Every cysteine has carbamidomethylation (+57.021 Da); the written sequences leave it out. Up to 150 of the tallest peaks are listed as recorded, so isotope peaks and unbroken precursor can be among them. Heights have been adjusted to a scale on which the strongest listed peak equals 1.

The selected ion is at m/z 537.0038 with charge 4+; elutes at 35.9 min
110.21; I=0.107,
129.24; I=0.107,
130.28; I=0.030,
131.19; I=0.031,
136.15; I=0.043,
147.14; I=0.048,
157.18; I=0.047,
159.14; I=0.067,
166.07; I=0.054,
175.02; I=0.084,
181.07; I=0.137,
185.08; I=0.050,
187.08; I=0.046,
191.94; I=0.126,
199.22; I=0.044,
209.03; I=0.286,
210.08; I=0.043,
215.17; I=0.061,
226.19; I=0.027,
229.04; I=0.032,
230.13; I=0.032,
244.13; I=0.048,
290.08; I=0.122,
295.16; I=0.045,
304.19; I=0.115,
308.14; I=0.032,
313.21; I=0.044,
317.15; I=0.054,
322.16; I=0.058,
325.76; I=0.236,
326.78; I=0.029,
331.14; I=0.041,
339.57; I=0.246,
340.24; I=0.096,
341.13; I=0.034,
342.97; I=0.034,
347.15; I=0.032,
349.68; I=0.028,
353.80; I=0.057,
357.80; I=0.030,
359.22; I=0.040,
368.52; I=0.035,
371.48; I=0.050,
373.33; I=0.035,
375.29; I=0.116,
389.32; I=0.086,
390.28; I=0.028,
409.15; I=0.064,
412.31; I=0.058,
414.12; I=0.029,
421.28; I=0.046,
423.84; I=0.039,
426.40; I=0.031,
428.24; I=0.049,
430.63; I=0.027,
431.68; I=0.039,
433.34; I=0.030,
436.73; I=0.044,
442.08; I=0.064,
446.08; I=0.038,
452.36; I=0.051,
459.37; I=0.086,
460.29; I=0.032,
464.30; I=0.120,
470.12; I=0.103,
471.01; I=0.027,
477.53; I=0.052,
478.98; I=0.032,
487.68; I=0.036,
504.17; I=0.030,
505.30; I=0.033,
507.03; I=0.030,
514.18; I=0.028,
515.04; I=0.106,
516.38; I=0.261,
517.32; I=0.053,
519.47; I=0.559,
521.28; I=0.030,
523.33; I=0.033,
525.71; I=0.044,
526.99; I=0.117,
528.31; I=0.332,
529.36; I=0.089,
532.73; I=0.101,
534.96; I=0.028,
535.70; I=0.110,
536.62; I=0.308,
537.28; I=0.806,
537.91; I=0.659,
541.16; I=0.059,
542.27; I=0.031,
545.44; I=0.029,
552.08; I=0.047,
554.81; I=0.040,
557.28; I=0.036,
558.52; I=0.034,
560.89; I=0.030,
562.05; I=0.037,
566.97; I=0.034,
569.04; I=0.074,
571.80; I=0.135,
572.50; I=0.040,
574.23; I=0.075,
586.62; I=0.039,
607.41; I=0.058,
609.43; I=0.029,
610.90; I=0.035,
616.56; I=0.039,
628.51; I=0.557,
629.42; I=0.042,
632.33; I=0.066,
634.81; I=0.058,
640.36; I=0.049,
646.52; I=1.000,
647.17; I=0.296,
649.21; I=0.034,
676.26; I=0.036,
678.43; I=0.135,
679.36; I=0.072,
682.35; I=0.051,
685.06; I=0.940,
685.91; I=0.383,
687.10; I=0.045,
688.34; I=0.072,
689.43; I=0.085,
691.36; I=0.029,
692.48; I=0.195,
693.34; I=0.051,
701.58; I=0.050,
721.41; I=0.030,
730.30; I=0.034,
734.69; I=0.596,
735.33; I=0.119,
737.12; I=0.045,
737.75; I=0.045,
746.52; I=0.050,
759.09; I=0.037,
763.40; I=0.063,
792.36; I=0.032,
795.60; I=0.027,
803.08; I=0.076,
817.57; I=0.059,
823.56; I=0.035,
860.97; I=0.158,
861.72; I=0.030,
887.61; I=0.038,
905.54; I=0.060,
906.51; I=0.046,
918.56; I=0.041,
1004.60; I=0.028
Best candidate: AHGCDHVILYRDEDFAAR
Estimated confidence: near certain
Chemical formula: C92H137N29O29S | Theoretical neutral mass: 2143.9858 Da | Share of listed intensity explained: 32% | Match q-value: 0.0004 | Protein match: Quinone oxidoreductase (BK022_09555, A0A1S1P6A5) | Protein's organism: Methylorubrum extorquens
Peak identities: 175.02 -> y1, 317.15 -> y3, 464.30 -> y4, 571.80 -> y9++, 628.51 -> y10++, 685.06 -> y11++, 734.69 -> y12++, 646.52 -> y16+++, 209.03 -> b2, 541.16 -> b5, 678.43 -> b6, 339.57 -> b6++, 389.32 -> b7++, 181.07 -> a2, 532.73 -> p-H2O++++, 110.21 -> imm H, 136.15 -> imm Y, 679.36 -> b6 iso1

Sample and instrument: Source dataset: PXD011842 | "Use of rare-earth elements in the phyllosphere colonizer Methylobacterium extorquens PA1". Organism of origin: Methylorubrum extorquens PA1. Experimental condition: strain: PA1; material: bacterial cells. The peptides result from digestion with trypsin. Acquisition: HCD on Orbitrap Fusion. MS2 resolution: low (0.5 m/z tolerance).